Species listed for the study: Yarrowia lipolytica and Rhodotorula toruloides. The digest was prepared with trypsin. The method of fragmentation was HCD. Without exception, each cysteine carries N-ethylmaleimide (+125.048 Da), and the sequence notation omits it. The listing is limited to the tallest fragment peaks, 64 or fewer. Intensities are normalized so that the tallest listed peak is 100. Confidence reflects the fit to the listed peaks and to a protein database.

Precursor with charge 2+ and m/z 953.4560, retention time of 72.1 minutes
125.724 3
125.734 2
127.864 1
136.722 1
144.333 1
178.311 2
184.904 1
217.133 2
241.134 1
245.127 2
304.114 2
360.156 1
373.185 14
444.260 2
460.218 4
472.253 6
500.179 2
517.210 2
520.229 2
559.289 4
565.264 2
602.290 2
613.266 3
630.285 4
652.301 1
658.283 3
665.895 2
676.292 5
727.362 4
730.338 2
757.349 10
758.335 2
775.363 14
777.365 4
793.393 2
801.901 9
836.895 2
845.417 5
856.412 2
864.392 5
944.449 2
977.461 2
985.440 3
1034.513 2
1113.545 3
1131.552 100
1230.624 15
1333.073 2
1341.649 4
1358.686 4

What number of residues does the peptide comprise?
Residue count: 18.

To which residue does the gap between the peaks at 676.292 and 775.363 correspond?
A gap of 99.071 fits valine (V), residue mass 99.068.

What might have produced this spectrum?
SESPFQVPGLSSAVDEEK (prob. 99%)

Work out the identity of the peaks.
- 520.229: y(4)
- 777.365: y(7)
- 864.392: y(8)
- 977.461: y(9)
- 1034.513: y(10)
- 1131.552: y(11)
- 1230.624: y(12)
- 1358.686: y(13)
- 801.901: y(15)++
- 845.417: y(16)++
- 304.114: b(3)
- 676.292: b(6)
- 775.363: b(7)
- 1113.545: y(11)-H2O
- 1341.649: y(13)-NH3
- 793.393: y(15)-NH3++
- 836.895: y(16)-NH3++
- 658.283: b(6)-H2O
- 757.349: b(7)-H2O
- 758.335: b(7)-NH3
- 944.449: parent-H2O++
- 217.133: int(PF-CO)
- 245.127: int(PF)
- 373.185: int(PFQ)
- 460.218: int(SPFQ)
- 472.253: int(PFQV)

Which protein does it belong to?
RHTO0S11e03576g1_1 (RHTO0S_11e03576g, A0A061B730, Rhodotorula toruloides), residues 485 to 502 (other genes whose proteins hold it: 1).

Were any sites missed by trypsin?
None were missed.

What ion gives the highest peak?
That's y(11) at m/z 1131.552, in other words the last 11 residues (PGLSSAVDEEK), charge 1+.